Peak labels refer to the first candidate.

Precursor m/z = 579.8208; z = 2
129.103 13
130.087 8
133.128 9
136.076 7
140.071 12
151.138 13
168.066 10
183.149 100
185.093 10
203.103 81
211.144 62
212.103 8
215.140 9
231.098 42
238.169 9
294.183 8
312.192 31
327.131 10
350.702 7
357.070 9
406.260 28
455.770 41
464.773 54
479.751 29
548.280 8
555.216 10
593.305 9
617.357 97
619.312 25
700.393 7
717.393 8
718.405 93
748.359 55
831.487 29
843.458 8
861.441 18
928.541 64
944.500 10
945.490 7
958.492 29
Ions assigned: {"y_1-H2O": 133.128, "y_1": 151.138, "int. PL-CO": 183.149, "a_2": 203.103, "int. PL": 211.144, "int. PN": 212.103, "int. LT": 215.140, "b_2": 231.098, "y_2": 238.169, "int. PLT-H2O": 294.183, "int. PLT": 312.192, "y_7-H2O²⁺": 350.702, "y_4": 406.260, "y_9-H2O²⁺": 455.770, "y_9²⁺": 464.773, "y_6": 617.357, "y_7-H2O": 700.393, "y_7": 718.405, "y_8": 831.487, "y_9": 928.541}
Candidate: TEPLTPNPASK[Label:2H(4)]
Est. probability: 99%
Alternatives: none found
Modified residues: a SILAC label on K11
Backbone bonds with an ion: 7 of 10
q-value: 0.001
Organism: Homo sapiens
Order not shown by the fragments: T1-E2, P6-N7, P8-A9

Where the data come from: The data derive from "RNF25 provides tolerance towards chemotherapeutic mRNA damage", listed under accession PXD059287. Sample origin: Homo sapiens. Experimental condition: strain: HAP1; material: cells; dose: 5 µM; time: 4 hours; extract: diGly (ubiquitin remnant) peptide enrichment. The protein sample was treated with trypsin for digestion. Instrument: Q Exactive Plus; fragmentation: HCD.